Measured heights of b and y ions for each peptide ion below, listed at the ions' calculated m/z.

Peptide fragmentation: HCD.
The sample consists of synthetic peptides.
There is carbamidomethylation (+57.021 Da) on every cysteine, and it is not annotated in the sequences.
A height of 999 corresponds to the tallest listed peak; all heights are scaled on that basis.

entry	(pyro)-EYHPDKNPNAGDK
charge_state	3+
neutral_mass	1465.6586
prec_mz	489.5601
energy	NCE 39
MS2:
147.113[360] y1
262.140[200] y2
275.103[20] b2
301.151[270] y6 2+
319.161[390] y3
358.172[30] y7 2+
390.198[659] y4
412.162[999] b3
422.220[30] y8 2+
433.693[60] b7 2+
504.241[410] y5
509.214[30] b4
528.259[90] y10 2+
601.294[849] y6
624.241[240] b5
715.337[130] y7
752.336[160] b6
843.432[40] y8
866.379[100] b7
958.459[90] y9

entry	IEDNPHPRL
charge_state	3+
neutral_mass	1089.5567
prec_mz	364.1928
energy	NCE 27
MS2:
243.134[110] b2
261.661[220] y4 2+
288.203[40] y2
310.187[619] y5 2+
367.209[130] y6 2+
385.256[999] y3
424.722[260] y7 2+
480.238[679] b8 2+
489.244[629] y8 2+
522.315[250] y4
619.367[689] y5
733.410[90] y6
848.437[30] y7

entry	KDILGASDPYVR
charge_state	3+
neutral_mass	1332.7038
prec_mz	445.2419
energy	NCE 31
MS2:
175.119[100] y1
244.129[80] b2
267.655[410] y4 2+
274.187[100] y2
357.213[110] b3
437.251[290] y3
470.297[80] b4
527.319[210] b5
534.303[999] y4
598.356[130] b6
649.330[40] y5
685.388[30] b7
736.362[40] y6
800.415[60] b8

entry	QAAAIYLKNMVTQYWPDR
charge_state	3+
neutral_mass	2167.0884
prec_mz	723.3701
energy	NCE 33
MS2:
136.074[340] imm Y
175.119[480] y1
200.103[270] b2
271.140[180] b3
290.146[30] y2
342.177[100] b4
387.199[669] y3
455.261[20] b5
487.277[20] b9 2+
573.278[529] y4
618.325[30] b6
719.351[190] y11 2+
731.409[30] b7
736.341[639] y5
775.893[60] y12 2+
857.424[120] y13 2+
859.504[330] b8
864.400[340] y6
913.967[80] y14 2+
965.448[999] y7
985.004[60] y16 2+
1020.522[60] y17 2+
1064.516[350] y8
1195.556[190] y9
1309.599[350] y10
1437.694[100] y11

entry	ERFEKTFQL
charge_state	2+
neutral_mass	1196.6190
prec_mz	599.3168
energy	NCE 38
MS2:
132.102[160] y1
260.160[160] y2
286.151[290] b2
345.682[20] b5 2+
396.206[230] b6 2+
407.229[20] y3
433.219[200] b3
469.740[130] b7 2+
533.769[70] b8 2+
534.795[30] y8 2+
562.262[999] b4
690.357[669] b5
791.405[210] b6
938.473[180] b7
1066.532[30] b8